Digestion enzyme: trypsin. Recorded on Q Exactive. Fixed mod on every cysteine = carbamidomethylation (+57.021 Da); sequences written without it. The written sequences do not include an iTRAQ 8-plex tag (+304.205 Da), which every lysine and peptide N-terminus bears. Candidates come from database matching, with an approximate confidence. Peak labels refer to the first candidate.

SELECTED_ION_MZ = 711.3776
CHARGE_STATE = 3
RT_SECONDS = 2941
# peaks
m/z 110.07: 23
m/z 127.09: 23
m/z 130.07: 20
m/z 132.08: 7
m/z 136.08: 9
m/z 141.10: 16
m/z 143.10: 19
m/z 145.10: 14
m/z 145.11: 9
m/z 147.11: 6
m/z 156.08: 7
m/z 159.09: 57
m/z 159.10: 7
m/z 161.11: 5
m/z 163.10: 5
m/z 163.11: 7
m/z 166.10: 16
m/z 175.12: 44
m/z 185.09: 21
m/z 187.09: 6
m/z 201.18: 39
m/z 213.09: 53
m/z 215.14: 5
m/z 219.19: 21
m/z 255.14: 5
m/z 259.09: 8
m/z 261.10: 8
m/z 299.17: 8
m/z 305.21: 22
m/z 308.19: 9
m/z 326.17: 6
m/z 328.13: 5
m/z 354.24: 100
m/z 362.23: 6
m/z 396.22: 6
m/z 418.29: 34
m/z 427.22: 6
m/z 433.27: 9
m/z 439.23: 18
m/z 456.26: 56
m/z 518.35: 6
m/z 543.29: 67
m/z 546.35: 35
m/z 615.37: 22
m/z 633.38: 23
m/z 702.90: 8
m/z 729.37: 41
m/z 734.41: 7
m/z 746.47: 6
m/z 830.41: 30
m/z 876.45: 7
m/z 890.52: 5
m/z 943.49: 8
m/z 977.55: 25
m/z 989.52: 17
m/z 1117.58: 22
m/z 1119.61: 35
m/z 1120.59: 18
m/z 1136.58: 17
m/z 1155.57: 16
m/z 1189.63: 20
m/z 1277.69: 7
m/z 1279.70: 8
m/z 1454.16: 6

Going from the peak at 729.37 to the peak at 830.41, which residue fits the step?
A difference of 101.04 is observed; it matches threonine (T), residue mass 101.05.

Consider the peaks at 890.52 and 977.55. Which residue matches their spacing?
The spacing of 87.03 matches serine (S), whose residue mass is 87.03.

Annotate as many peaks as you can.
175.12: y1 +R; 456.26: y4 +PPS; 543.29: y5 +S; 729.37: y6 +W; 830.41: y7 +T; 943.49: y8 +I; 1155.57: y10 +PD; 418.29: b1 +L; 546.35: b2 +Q; 633.38: b3 +S; 746.47: b4 +L; 890.52: b6 +SG; 977.55: b7 +S; 1189.63: b9 +PD; 439.23: y4-17; 615.37: b3-18; 518.35: a2; 185.09: internal-SP; 213.09: internal-PD; 215.14: internal-IT; 326.17: internal-PDI; 427.22: internal-PDIT; 159.09: imm(W); 305.21: tag ion

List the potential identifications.
LQSLSGSPDITWSPPSR
Posterior probability: 0.99

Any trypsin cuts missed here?
None present.